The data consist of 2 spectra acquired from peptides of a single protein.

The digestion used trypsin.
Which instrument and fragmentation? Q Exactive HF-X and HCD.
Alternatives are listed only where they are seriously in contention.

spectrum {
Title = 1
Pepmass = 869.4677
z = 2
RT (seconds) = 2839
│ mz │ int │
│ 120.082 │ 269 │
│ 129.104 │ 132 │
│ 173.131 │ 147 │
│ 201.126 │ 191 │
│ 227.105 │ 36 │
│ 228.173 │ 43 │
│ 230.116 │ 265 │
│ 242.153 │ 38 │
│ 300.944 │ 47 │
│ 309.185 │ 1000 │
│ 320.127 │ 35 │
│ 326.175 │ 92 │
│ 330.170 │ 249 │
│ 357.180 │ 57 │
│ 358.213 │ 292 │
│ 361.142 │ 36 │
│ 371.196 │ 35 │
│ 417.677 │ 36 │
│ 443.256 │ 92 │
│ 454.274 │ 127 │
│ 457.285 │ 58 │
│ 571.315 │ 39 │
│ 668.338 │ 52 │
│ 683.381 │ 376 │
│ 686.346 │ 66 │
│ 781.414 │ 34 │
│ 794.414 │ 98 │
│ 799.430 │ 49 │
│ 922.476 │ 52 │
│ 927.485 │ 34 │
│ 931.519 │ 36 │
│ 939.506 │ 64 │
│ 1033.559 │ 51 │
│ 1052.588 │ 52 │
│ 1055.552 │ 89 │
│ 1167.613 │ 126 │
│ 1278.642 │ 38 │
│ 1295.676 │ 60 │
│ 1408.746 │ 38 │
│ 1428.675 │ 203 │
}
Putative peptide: SLELQDLQQPEVKPN (prob. 0.99)
Explained peaks: a2 (173.131), b2 (201.126), internal PE (227.105), internal VK (228.173), y2 (230.116), internal LQ (242.153), internal PEV (326.175), b3 (330.170), internal LQD (357.180), y3 (358.213), internal ELQ (371.196), b4 (443.256), internal PEVK (454.274), y4 (457.285), b5 (571.315), b6-H2O (668.338), y6 (683.381), b6 (686.346), b7-H2O (781.414), y7-NH3 (794.414), b7 (799.430), y8-NH3 (922.476), b8 (927.485), y8 (939.506), y9 (1052.588), b9 (1055.552), y10 (1167.613), y11-NH3 (1278.642), y11 (1295.676)

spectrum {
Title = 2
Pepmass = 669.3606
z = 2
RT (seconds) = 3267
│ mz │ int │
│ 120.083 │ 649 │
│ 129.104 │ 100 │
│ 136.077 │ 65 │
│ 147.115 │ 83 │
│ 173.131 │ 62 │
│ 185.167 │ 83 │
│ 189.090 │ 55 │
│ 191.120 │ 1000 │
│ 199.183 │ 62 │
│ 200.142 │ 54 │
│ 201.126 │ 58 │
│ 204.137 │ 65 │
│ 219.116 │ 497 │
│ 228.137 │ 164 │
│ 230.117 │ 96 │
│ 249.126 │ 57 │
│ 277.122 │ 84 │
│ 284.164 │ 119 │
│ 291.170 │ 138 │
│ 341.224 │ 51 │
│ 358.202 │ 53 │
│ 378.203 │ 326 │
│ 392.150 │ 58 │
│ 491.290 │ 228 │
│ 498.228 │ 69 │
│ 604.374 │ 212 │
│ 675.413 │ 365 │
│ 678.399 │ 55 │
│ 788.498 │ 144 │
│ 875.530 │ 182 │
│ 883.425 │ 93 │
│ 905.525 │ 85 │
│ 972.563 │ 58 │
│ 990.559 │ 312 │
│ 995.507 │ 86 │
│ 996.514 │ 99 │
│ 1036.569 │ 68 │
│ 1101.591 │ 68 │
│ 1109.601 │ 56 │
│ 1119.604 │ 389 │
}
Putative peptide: AFEDSLALLSSGK (prob. 0.99)
Explained peaks: immonium F (120.083), y1-H2O (129.104), y1 (147.115), internal SL-CO (173.131), a2 (191.120), internal SL (201.126), y2 (204.137), b2 (219.116), internal FE-CO (249.126), internal FE (277.122), y3 (291.170), y4 (378.203), internal FED (392.150), y5 (491.290), y6 (604.374), y7 (675.413), y8 (788.498), y9 (875.530), y10 (990.559), y11-H2O (1101.591), y11 (1119.604)

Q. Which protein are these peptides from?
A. Zinc-dependent alcohol dehydrogenase family protein (KII88_01880, A0AB35FY11, Leuconostoc gelidum).

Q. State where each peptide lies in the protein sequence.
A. SLELQDLQQPEVKPN (11-25), AFEDSLALLSSGK (287-299).

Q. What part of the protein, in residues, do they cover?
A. Residue count: 28 covered of 338 total (8%).